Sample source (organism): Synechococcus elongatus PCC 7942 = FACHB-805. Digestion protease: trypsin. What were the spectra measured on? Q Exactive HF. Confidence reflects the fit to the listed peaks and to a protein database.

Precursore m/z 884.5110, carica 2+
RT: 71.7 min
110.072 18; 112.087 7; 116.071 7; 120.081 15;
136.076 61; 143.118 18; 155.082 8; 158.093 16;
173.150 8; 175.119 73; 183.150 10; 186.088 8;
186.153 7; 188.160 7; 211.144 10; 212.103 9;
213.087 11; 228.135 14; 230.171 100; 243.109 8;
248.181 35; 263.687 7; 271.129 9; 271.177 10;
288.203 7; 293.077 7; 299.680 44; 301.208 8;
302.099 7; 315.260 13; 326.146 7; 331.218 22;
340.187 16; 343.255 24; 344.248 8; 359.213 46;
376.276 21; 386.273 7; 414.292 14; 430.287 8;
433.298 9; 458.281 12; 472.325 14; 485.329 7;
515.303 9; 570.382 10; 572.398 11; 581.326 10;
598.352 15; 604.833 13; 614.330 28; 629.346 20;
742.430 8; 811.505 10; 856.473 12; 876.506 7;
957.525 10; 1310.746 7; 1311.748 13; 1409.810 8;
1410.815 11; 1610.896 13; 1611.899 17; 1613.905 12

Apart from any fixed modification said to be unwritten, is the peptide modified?
Modified: yes (a TMT 6/10/11-plex tag on the N-terminus).

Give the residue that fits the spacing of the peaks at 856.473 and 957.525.
Delta = 101.052; match: threonine (T) (residue mass 101.048).

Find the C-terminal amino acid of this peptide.
R, that is, arginine.

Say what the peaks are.
- y1, 175.119
- y2, 288.203
- y4, 472.325
- y7, 811.505
- y12, 1310.746
- b1, 359.213
- b2, 458.281
- b3, 515.303
- b4, 629.346
- b5, 742.430
- b6, 856.473
- b7, 957.525
- y1-NH3, 158.093
- y2-NH3, 271.177
- a1, 331.218
- a2, 430.287
- int PLE, 340.187
- Imm-R-NH3, 112.087
- tag ion, 230.171

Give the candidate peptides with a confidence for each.
#1 (tmt)-EVGNINTPLELAIR, 99%